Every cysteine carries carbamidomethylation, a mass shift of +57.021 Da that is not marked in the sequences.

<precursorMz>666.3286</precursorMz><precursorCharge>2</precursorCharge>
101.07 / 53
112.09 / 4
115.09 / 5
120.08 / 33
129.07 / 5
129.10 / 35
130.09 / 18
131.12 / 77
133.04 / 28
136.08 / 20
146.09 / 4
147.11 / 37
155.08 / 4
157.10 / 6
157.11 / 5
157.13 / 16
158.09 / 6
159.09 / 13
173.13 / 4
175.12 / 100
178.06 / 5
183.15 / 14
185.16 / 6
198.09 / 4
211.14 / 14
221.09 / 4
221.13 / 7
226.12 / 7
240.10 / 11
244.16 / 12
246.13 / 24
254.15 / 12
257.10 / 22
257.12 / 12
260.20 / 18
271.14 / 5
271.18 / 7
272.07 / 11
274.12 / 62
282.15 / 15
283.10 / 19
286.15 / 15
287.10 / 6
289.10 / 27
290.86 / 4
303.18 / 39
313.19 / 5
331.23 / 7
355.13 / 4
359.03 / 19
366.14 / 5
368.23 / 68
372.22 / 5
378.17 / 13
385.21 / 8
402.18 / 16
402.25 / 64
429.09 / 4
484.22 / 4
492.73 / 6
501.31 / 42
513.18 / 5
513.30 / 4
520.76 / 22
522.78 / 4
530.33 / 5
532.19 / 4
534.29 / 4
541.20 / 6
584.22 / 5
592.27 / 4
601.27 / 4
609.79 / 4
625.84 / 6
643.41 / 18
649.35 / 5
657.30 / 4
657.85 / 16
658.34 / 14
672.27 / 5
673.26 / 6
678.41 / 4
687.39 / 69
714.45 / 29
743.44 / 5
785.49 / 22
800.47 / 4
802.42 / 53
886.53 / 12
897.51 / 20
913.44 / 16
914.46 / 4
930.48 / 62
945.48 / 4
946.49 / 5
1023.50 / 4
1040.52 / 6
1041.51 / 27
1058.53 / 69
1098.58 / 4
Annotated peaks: 101.07 imm. Q; 112.09 imm. R-NH3; 133.04 imm. C(cam); 157.11 y1-H2O; 158.09 y1-NH3; 159.09 imm. W; 175.12 y1; 246.13 a2; 257.12 int. QQ; 274.12 b2; 286.15 y2-NH3; 289.10 int. CQ; 303.18 y2; 385.21 y3-NH3; 402.18 b3; 402.25 y3; 501.31 y4; 520.76 y8-H2O++; 601.27 y9-NH3++; 609.79 y9++; 687.39 y5; 802.42 y6; 913.44 y7-NH3; 930.48 y7; 1040.52 y8-H2O; 1041.51 y8-NH3; 1058.53 y8
Candidate peptides:
  LCQQDWVVQR, probability 99%
Mods: only the fixed ones | Formula: C57H90N18O17S | Monoisotopic mass: 1330.6452 Da | Share of listed intensity explained: 50% | Cleavages seen: 9 of 9 | Protein's organism: Homo sapiens | Measured neutral mass: 1330.643 Da

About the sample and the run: The sample was sourced from Homo sapiens. Experimental condition: run type: fraction series; strain: HCCLM3; material: cells; health: hepatocellular carcinoma; method: Q Exactive, data-dependent LC-MS/MS. Note that fragmentation was by HCD.